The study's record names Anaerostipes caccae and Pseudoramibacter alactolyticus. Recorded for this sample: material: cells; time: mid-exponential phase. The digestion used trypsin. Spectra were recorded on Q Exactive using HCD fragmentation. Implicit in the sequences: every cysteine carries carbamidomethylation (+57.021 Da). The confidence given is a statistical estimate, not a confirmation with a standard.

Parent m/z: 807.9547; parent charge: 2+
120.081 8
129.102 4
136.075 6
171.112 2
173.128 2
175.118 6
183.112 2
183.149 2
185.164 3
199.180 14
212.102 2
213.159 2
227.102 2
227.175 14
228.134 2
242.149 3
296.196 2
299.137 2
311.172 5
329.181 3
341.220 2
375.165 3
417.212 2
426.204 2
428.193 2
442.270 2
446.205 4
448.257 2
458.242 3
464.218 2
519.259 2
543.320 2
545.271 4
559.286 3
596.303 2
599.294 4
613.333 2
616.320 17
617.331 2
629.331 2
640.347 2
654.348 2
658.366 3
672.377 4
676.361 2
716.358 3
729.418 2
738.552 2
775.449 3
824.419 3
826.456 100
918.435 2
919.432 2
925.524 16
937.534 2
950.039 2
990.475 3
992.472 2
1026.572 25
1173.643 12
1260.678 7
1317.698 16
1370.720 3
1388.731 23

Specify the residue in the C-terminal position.
Arginine, written R.

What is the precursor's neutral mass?
With 1.00728 as the proton mass, (m/z − 1.00728) × 2 = 1613.895 Da.

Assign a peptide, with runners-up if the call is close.
ILAGSFTVPIPTGWR [near certain, 99%]

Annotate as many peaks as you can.
175.118 -> y1 | 616.320 -> y5 | 826.456 -> y7 | 925.524 -> y8 | 1026.572 -> y9 | 1173.643 -> y10 | 1260.678 -> y11 | 1317.698 -> y12 | 1388.731 -> y13 | 227.175 -> b2 | 442.270 -> b5 | 599.294 -> y5-NH3 | 1370.720 -> y13-H2O | 672.377 -> b7-H2O | 199.180 -> a2 | 242.149 -> int. LAG | 329.181 -> int. LAGS | 120.081 -> F immonium

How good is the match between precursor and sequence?
Using the theoretical m/z of 807.9538, one obtains an error of +1.2 ppm.

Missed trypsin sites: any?
The peptide contains none.